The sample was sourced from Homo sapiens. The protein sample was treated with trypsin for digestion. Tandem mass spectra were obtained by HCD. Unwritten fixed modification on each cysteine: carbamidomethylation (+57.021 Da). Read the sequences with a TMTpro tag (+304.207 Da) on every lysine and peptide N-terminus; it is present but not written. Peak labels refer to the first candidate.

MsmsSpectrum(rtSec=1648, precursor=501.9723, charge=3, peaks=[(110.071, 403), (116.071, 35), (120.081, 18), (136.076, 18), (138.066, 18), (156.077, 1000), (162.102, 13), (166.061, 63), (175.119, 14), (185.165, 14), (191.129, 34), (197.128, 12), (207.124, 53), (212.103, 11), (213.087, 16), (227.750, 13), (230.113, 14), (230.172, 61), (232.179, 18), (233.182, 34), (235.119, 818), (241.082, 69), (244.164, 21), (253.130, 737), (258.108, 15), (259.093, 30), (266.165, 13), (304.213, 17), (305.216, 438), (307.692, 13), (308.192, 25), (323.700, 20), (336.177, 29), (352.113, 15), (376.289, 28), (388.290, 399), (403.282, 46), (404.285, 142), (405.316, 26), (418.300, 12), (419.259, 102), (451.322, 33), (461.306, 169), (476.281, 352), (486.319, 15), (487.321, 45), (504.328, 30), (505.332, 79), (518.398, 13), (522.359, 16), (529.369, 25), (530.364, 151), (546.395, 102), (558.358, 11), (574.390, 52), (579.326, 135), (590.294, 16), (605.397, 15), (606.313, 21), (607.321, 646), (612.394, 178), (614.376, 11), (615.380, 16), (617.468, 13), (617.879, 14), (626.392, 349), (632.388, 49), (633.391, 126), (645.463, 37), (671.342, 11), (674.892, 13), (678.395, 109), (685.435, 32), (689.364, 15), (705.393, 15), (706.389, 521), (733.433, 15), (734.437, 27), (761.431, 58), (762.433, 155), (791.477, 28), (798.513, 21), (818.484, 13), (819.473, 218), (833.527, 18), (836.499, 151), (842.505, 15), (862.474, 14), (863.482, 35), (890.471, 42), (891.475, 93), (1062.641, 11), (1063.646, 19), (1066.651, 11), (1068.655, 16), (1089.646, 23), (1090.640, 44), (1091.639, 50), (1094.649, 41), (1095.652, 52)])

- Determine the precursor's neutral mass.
  1502.895 Da, obtained as 3 × (m/z − 1.00728).

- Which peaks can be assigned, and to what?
  156.077: y(1), 235.119: y(2)-H2O, 253.130: y(2), 607.321: b(3), 706.389: b(4), 305.216: tag ion, 110.071: imm(H), 476.281: b(2), 626.392: b(6)++, 819.473: b(5), 530.364: internal-KP, 579.326: a(3), 678.395: a(4), 419.259: b(1), 546.395: internal-LK, 645.463: internal-VLK, 685.435: y(3), 791.477: a(5), 798.513: y(4), 138.066: y(1)-H2O, 590.294: b(3)-NH3, 689.364: b(4)-NH3, 617.879: b(6)-NH3++, 518.398: internal-LK-CO

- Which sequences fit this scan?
  NGMVLKPH
Probability correct: 99%
Also possible: none

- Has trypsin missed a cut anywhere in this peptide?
  No missed cleavages.

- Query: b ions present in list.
  b1, b2, b3, b4, b5 and b6.

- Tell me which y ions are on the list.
  y1, y2, y3 and y4.